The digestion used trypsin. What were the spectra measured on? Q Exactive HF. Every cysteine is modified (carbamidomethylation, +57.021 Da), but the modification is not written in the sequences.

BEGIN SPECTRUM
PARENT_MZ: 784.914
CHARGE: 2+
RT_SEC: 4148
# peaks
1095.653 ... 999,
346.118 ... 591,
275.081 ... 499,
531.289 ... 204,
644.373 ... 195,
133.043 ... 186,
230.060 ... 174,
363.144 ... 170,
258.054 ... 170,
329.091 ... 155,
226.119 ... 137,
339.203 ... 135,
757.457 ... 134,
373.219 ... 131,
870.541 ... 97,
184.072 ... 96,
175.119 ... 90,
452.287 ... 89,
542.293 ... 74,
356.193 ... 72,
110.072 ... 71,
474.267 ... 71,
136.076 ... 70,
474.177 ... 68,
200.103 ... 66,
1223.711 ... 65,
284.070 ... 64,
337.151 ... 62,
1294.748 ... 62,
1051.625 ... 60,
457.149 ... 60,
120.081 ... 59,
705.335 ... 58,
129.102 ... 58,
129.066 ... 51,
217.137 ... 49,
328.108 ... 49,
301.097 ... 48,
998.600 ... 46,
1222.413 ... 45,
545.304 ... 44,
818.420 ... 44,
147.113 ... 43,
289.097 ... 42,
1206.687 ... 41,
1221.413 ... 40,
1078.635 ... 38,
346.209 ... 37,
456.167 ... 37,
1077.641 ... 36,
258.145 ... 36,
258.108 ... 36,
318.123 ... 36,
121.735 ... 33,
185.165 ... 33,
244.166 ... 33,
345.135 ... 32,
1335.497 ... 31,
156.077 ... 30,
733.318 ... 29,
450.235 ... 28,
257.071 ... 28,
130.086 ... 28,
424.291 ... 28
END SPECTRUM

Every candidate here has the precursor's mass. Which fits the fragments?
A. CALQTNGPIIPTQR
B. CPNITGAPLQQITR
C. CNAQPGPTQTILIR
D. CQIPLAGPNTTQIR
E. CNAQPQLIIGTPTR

E, peptide CNAQPQLIIGTPTR. b and y ions matched to peaks: 1 for A, 1 for B, 8 for C, 2 for D and 14 for E.

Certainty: 99%
Annotated peaks: 175.12 y1; 373.22 y3; 474.27 y4; 531.29 y5; 644.37 y6; 757.46 y7; 870.54 y8; 998.60 y9; 1095.65 y10; 1223.71 y11; 1294.75 y12; 275.08 b2; 346.12 b3; 474.18 b4; 356.19 y3-NH3; 1077.64 y10-H2O; 1078.64 y10-NH3; 1206.69 y11-NH3; 257.07 b2-H2O; 258.05 b2-NH3; 328.11 b3-H2O; 329.09 b3-NH3; 456.17 b4-H2O; 457.15 b4-NH3; 133.04 a1; 318.12 a3; 200.10 AQ internal; 226.12 QP internal; 339.20 PQL internal; 452.29 PQLI internal